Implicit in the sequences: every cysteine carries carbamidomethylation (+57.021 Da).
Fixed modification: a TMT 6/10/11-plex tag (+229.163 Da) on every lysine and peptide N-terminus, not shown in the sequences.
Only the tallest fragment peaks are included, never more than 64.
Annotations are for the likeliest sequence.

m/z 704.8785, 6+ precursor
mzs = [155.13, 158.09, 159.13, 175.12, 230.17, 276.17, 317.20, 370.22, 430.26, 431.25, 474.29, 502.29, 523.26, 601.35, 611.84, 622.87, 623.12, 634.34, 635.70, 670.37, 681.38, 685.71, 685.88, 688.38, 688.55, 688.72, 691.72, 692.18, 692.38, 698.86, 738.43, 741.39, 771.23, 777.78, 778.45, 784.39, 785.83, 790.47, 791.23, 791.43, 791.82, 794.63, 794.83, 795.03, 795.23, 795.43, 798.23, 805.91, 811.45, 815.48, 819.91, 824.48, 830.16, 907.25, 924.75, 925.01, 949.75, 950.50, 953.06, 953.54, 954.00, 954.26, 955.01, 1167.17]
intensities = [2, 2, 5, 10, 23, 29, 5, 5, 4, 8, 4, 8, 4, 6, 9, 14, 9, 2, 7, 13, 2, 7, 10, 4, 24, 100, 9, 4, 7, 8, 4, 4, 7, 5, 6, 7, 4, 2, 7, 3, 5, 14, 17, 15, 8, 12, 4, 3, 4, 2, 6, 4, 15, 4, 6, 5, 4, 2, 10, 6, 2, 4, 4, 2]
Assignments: 688.72 precursor-H3PO4^6 isotope, 276.17 y2, 688.55 precursor-H3PO4^6, 230.17 intact tag, 830.16 y15+++, 670.37 b5-H3PO4, 175.12 y1, 953.06 y12++, 611.84 y8++, 698.86 b11-H3PO4++, 431.25 b2, 502.29 b3, 784.39 b13-H3PO4++, 635.70 y12+++, 819.91 b14-H3PO4++, 601.35 b4, 317.20 b1, 430.26 y5++, 474.29 a3, 634.34 b10-H3PO4++, 158.09 y1-NH3, 790.47 y9++
Top hit: SNAVS(ph)PTRNEENGAPEKPVEKPHEKPETR 55%; SNAVSPT(ph)RNEENGAPEKPVEKPHEKPETR 45%
Protein: La-related protein 4 (Larp4, Q8BWW4)
Protein positions: 638-666
Species: Mus musculus

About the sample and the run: Species sampled: Mus musculus. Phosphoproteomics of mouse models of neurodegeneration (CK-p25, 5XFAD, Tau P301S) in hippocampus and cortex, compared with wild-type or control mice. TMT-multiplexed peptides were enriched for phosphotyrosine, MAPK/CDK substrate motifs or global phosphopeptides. Conditions of this sample: method: TMT labelled, phosphopeptide enrichment, LC-MS/MS. Digestion was done with trypsin. Acquired with HCD fragmentation.